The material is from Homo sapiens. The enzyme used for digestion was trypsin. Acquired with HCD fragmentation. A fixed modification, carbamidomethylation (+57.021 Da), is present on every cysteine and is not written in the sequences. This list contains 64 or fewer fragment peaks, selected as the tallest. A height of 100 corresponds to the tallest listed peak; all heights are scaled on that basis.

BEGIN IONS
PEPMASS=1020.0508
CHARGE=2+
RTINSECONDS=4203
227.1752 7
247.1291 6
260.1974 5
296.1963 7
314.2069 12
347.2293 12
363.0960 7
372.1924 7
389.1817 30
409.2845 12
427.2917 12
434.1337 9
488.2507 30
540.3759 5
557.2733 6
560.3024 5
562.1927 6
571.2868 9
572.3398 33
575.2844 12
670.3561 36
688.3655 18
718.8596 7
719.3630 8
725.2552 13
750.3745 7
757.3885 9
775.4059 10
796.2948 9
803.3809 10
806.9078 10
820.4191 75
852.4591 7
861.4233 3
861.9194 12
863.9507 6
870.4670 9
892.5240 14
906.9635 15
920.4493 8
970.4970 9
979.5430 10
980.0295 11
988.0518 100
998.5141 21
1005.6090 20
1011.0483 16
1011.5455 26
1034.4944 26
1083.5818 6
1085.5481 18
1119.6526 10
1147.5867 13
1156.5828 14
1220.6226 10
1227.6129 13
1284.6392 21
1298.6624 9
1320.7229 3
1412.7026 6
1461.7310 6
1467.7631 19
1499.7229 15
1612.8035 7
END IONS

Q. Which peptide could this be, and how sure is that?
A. ILSILSQHINSNM[Oxidation]PQSLK
Estimated probability: 99%
Also possible: none found

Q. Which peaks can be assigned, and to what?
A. 227.18: b2 | 260.20: y2 | 296.20: b3-H2O | 314.21: b3 | 347.23: y3 | 409.28: b4-H2O | 427.29: b4 | 540.38: b5 | 572.34: y5 | 750.37: y13++ | 806.91: y14++ | 892.52: b8 | 906.96: y16++ | 920.45: y8 | 970.50: y9-CH4SO | 988.05: precursor-CH4SO++ | 1005.61: b9 | 1011.05: precursor-H2O++ | 1011.55: precursor-NH3++ | 1034.49: y9 | 1083.58: y10-CH4SO | 1119.65: b10 | 1147.59: y10 | 1284.64: y11 | 1320.72: b12 | 1412.70: y12 | 1467.76: b13 | 1499.72: y13 | 1612.80: y14

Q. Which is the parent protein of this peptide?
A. MAX gene-associated protein (MGA, Q8IWI9), residues 1351 to 1368.

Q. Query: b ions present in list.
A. b2, b3, b4, b5, b8, b9, b10, b12 and b13.